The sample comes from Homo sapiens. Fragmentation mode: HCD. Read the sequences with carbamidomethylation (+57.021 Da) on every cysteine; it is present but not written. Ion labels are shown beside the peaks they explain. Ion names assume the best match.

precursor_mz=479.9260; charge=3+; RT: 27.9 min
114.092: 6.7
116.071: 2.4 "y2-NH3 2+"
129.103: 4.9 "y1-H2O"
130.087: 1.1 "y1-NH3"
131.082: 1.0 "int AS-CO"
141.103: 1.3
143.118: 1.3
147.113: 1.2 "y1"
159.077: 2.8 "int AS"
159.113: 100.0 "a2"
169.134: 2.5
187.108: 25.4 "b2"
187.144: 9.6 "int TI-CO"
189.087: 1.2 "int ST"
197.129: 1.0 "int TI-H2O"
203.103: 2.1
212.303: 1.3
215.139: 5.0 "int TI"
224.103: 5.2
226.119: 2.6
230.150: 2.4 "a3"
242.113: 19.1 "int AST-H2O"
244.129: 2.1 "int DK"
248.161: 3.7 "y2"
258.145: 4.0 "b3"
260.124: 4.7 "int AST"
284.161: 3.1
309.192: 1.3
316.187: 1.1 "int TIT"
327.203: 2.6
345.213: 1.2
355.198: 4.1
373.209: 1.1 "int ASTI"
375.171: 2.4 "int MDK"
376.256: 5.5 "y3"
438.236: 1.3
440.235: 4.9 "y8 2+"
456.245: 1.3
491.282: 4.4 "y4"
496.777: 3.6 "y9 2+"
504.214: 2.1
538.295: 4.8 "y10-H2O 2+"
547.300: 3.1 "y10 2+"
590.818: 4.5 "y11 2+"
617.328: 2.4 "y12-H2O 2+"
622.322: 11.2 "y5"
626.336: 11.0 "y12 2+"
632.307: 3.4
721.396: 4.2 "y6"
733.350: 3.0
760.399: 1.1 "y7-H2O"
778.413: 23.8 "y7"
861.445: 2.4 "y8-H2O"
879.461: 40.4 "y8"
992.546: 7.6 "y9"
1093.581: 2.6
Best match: SVASTITGVMDKTK
How sure: 0.99
Calculated monoisotopic mass: 1436.7545 Da; Error: +1.2 ppm; Share of listed intensity explained: 87%; Taxon: Homo sapiens; Precursor neutral mass: 1436.756 Da; Residues the ladder does not order: S1-V2